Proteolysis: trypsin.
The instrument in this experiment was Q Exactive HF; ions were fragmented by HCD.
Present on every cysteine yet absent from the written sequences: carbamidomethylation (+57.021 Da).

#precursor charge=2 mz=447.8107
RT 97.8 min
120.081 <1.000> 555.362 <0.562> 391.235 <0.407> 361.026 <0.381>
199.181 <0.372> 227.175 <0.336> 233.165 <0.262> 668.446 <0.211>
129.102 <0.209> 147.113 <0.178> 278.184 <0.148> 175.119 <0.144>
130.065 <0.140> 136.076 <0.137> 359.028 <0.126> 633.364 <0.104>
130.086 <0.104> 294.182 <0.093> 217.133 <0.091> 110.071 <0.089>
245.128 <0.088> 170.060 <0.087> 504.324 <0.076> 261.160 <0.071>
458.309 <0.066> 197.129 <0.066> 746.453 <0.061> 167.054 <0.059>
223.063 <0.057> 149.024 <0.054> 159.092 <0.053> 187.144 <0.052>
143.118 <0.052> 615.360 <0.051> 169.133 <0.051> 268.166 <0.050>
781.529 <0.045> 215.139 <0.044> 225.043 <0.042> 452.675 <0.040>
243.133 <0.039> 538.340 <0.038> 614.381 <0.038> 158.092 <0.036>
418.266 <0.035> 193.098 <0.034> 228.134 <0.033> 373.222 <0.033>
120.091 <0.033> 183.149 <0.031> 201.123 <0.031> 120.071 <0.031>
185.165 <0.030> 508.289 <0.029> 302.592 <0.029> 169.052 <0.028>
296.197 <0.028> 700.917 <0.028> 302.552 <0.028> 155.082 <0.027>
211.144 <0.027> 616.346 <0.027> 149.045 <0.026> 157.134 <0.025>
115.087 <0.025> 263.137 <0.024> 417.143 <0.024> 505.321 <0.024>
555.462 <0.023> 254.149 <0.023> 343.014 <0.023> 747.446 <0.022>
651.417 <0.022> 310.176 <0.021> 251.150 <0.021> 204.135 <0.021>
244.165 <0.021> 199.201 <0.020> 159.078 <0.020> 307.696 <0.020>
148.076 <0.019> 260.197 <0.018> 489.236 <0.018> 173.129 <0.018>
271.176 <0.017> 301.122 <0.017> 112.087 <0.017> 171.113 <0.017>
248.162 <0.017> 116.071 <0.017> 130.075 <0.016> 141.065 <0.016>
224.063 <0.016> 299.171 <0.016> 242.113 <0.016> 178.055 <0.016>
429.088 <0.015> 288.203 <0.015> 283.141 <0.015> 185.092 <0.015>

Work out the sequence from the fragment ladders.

Charge 2+ and m/z 447.8107 put the neutral mass of the precursor at 893.607 Da.

The y-ion series, read from the C-terminus, with a start of 19.018 (water plus a proton):
y1 175.119: +156.101 = R
y2 288.203: +113.084 = L/I
y4 458.309: +170.106 = possibly A + V, or G + L/I
y5 555.362: +97.053 = P
y6 668.446: +113.084 = L/I
y7 781.529: +113.083 = L/I
Last y -> MH+ (whole peptide): 113.09 = L/I

What the steps support is LLLP<170.106>LR; they leave the rest open. L = Leu or Ile.

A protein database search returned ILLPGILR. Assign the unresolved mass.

170.106 = GI (calculated 170.106)
Peptide mass: 893.606 Da (calculated).

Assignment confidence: secure, 99%
Peak labels:
112.09  imm. R-17
158.09  y1-17
175.12  y1
199.18  a2
227.18  b2
268.17  int LPG
271.18  y2-17
278.18  y5(2+)
288.20  y2
458.31  y4
538.34  y5-17
555.36  y5
651.42  y6-17
668.45  y6
781.53  y7